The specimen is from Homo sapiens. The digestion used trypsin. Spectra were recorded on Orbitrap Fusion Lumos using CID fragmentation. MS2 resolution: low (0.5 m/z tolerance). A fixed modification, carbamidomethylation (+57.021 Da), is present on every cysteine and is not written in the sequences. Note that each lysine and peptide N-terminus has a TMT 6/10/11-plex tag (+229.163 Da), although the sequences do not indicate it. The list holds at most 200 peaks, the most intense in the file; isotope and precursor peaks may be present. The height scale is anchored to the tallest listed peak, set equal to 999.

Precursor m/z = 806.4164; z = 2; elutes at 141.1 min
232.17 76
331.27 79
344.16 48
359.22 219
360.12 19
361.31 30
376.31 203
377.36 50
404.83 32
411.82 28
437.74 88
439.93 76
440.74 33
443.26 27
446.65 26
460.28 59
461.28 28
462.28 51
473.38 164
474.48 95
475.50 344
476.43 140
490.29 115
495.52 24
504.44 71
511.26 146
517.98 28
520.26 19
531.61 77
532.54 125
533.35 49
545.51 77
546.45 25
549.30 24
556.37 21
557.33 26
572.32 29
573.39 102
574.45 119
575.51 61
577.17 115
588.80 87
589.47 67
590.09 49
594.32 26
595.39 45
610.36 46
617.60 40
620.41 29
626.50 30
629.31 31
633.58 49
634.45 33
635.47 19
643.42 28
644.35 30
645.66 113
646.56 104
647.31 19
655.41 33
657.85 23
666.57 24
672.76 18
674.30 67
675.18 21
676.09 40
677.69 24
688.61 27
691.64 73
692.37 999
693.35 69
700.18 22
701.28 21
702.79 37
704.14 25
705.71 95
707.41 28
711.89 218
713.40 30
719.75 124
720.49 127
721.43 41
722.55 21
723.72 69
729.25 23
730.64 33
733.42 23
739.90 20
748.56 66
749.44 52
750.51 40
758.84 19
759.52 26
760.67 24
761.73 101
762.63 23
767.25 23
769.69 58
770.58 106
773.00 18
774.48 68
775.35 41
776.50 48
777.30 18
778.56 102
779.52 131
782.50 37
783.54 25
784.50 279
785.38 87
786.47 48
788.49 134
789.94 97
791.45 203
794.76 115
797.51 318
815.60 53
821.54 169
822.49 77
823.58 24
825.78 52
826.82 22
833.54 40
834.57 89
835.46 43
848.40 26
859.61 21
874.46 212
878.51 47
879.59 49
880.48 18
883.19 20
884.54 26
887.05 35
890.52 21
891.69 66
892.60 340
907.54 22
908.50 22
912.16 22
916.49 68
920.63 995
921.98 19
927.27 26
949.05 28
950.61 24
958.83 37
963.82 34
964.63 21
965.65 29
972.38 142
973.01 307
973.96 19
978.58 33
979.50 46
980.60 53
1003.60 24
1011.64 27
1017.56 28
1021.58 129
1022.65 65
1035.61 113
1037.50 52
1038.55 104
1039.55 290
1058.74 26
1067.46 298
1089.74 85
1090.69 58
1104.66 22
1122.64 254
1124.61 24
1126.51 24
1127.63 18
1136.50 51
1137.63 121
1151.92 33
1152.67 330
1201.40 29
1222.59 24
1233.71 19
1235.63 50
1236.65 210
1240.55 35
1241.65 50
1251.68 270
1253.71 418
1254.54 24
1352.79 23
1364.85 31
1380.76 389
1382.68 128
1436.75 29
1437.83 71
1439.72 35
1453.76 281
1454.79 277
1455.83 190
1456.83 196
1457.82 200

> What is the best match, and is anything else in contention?
#1 EMSDVTFLVEGR (confidence 99%)

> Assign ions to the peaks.
692.37 is b4, 920.63 is y8, 1253.71 is y11, 1380.76 is b10, 892.60 is b6, 1152.67 is b8, 797.51 is precursor-H2O²⁺, 1039.55 is b7, 1251.68 is b9, 1122.64 is y10, 359.22 is b1, 874.46 is b6-H2O, 1236.65 is y11-NH3, 791.45 is b5, 821.54 is y7, 1021.58 is b7-H2O, 720.49 is y6, 490.29 is b2, 1035.61 is y9, 573.39 is y5, 331.27 is a1, 822.49 is y7 isotope, 232.17 is y2, 1437.83 is b11, 693.35 is b4 isotope, 674.30 is b4-H2O, 1022.65 is b7-H2O isotope, 460.28 is y4, 462.28 is a2, 1235.63 is y11-H2O, 721.43 is y6 isotope, 361.31 is y3, 1017.56 is y9-H2O, 443.26 is y4-NH3, 1254.54 is y11 isotope, 1104.66 is y10-H2O, 675.18 is b4-H2O isotope, 556.37 is y5-NH3, 360.12 is b1 isotope, 1233.71 is b9-H2O

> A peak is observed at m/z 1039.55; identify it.
You are looking at b7 at m/z 1039.55, which corresponds to the first 7 residues (EMSDVTF), charge 1+.

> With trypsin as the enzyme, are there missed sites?
No.

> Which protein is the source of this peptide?
Ankyrin repeat- and BTB/POZ domain-containing protein 3 (ABTB3, A6QL63), residues 921 to 932.